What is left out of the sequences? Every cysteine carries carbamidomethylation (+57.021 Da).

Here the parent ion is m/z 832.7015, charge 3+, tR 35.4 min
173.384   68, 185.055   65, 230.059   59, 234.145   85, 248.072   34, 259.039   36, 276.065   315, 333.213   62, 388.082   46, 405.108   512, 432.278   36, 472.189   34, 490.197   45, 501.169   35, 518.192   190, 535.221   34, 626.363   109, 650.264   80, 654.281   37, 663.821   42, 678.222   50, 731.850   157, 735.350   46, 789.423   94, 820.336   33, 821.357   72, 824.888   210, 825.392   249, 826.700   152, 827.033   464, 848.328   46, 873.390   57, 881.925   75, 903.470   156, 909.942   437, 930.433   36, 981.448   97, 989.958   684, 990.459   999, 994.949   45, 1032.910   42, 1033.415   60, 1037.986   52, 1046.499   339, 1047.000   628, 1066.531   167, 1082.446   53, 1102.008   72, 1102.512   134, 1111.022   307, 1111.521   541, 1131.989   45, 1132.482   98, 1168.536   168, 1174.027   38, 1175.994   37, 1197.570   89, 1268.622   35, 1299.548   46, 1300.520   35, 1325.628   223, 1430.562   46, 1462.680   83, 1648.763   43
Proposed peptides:
#1 CDELCGIWHGAMYNYGHVVSK: confident, 99%
PTMs: only the fixed ones; Formula: C109H158N30O32S3; Calculated mass: 2495.0821 Da; Precursor error: +0.2 ppm; Cleavages seen: 17 of 20; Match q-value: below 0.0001; From protein: cytochrome-c oxidase (ctaC2, A0A0D8FR91); Residues: 233-253; Order not shown by the fragments: G6-I7, G16-H17, S20-K21
Peaks accounted for:
| m/z | ion |
|---|---|
| 990.46 | y17++ 13C |
| 989.96 | y17++ |
| 1047.00 | y18++ 13C |
| 1111.52 | y19++ 13C |
| 405.11 | b3 |
| 827.03 | prec-NH3+++ |
| 909.94 | y16++ |
| 1046.50 | y18++ |
| 276.07 | b2 |
| 1111.02 | y19++ |
| 825.39 | y14++ 13C |
| 1325.63 | y12 |
| 824.89 | y14++ |
| 518.19 | b4 |
| 1168.54 | y20++ |
| 1066.53 | y9 |
| 731.85 | y13++ |
| 903.47 | y8 |
| 826.70 | prec-H2O+++ |
| 1102.51 | y19-NH3++ |
| 626.36 | y6 |
| 1132.48 | b19++ 13C |
| 981.45 | y17-NH3++ |
| 789.42 | y7 |
| 1197.57 | y10 |
| 234.15 | y2 |
| 1462.68 | y13 |
| 650.26 | b11++ |
| 1102.01 | y19-H2O++ |
| 333.21 | y3 |
| 1033.42 | b17++ 13C |
| 1082.45 | b18++ |
| 1037.99 | y18-NH3++ |
| 678.22 | b5 |
| 848.33 | b7 |
| 1430.56 | b12 |
| 1131.99 | b19++ |
| 490.20 | a4 |
| 1648.76 | y14 |
| 1032.91 | b17++ |
| 432.28 | y4 |
| 1268.62 | y11 |
| 248.07 | a2 |
| 820.34 | a7 |

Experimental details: Sample from Ferrimicrobium acidiphilum DSM 19497. The study asks which respiratory proteins let the acidophilic actinobacterium Ferrimicrobium acidiphilum oxidise extracellular ferrous iron, combining in situ absorbance kinetics on intact cells with genomic and proteomic analysis. For the proteome, a single cell pellet was digested and fractionated offline into 12 fractions, each analysed by LC-MS/MS. The sample: strain: DSM 19497; material: cells. Proteolysis: trypsin. Instrument and fragmentation method: Orbitrap Fusion, HCD.